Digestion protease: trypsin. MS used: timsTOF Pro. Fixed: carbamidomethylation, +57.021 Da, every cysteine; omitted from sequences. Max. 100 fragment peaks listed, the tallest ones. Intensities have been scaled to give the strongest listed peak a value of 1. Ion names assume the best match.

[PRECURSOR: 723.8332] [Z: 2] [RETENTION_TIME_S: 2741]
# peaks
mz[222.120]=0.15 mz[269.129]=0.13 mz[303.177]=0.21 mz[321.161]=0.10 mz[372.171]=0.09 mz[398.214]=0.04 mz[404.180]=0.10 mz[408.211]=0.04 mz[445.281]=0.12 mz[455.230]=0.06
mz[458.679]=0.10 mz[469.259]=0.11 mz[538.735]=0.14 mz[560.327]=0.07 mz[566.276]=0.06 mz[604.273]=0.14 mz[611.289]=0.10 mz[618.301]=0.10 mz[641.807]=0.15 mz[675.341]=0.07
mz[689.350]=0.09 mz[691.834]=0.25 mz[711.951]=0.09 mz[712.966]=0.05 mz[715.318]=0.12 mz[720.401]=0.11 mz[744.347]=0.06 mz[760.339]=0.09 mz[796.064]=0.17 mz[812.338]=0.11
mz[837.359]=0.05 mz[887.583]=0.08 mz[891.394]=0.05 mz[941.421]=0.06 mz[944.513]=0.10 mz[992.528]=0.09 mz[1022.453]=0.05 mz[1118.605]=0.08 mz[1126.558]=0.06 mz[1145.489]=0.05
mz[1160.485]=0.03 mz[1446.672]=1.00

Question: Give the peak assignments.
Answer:
mz,ion
222.120,b2-H2O
303.177,y2
372.171,internal-WAN
398.214,a3
408.211,b3-H2O
604.273,y9++
611.289,b5
618.301,y4
689.350,y5
691.834,precursor-CH4SO++
715.318,precursor-NH3++
812.338,b7-NH3

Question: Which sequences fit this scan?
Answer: [Gln->pyro-Glu]-QKWANM[Oxidation]AWEQR (very high)

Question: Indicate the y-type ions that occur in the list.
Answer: y2, y4, y5 and y9.

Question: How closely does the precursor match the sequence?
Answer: Calculated m/z: 723.8328; error: +0.6 ppm.

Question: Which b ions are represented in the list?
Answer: b5.